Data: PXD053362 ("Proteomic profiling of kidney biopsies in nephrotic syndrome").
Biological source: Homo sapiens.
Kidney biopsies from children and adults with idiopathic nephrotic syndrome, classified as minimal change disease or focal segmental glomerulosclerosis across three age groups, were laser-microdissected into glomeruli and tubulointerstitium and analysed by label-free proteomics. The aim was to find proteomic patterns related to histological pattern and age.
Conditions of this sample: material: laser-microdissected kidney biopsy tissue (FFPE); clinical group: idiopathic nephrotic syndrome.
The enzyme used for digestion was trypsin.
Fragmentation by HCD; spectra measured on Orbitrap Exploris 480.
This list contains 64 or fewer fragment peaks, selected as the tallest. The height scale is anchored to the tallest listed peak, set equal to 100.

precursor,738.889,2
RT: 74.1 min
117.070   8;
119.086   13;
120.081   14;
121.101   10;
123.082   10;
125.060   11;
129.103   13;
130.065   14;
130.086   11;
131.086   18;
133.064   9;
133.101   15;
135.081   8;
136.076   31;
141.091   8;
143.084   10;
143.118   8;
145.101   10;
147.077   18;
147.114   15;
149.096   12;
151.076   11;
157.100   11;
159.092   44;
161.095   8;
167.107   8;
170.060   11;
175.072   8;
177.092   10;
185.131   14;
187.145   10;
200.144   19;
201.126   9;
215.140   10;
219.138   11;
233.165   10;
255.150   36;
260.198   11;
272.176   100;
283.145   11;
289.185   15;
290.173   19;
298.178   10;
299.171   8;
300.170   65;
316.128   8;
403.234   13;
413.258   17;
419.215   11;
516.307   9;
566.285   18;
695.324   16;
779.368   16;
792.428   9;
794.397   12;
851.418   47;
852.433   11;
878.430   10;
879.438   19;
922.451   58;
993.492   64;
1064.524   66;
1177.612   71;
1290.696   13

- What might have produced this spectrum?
  WLLAAAGVEFEE(+14.02)K
Confidence: fairly confident

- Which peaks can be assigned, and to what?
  {"imm F": 120.081, "y1-H2O": 129.103, "y1-NH3": 130.086, "y1": 147.114, "imm W": 159.092, "internal LA": 185.131, "a2": 272.176, "y2": 290.173, "internal AAGV": 299.171, "b2": 300.170, "b3": 413.258, "y3": 419.215, "y4": 566.285, "y5": 695.324, "y6": 794.397, "y7": 851.418, "y8": 922.451, "y9": 993.492, "y10": 1064.524, "y11": 1177.612, "y12": 1290.696}